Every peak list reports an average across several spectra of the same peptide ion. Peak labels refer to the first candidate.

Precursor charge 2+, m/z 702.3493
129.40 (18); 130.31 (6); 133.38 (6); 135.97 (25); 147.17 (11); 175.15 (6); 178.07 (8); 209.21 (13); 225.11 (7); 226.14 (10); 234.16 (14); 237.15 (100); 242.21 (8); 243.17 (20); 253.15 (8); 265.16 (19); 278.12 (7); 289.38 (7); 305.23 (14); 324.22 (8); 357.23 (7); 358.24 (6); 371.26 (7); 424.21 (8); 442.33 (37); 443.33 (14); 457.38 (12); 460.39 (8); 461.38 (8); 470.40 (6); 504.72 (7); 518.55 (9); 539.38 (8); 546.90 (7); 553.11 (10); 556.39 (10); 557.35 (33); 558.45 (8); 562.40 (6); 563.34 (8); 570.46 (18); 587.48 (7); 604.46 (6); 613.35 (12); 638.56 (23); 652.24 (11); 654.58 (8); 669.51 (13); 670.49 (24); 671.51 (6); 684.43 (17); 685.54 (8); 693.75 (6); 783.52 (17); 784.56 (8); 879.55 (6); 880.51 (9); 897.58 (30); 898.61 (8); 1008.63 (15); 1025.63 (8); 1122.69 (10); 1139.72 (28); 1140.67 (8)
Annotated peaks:
y1: 147.17
y2: 234.16
a2: 237.15
b2: 265.16
y3: 305.23
y4-H2O: 424.21
y4: 442.33
y4+i: 443.33
y5-H2O: 539.38
y5: 557.35
y5+i: 558.45
y10^2: 570.46
b5-NH3: 604.46
y6: 670.49
y6+i: 671.51
y7: 783.52
y7+i: 784.56
y8-H2O: 879.55
y8-NH3: 880.51
y8: 897.58
y8+i: 898.61
y9-NH3: 1008.63
y9: 1025.63
y10-NH3: 1122.69
y10: 1139.72
y10+i: 1140.67
Interpretation: TYNQNLIDHASK
How sure: 99%
PTMs: none; Formula: C60H94N18O21; Calculated mass: 1402.6841 Da; Share of listed intensity explained: 56%; Backbone bonds with an ion: 10 of 11; Residues whose order the peaks leave open: T1-Y2

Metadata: Sample organism: Zea mays. Fragmented by HCD. Low-resolution MS/MS; allow 0.5 m/z on fragment masses.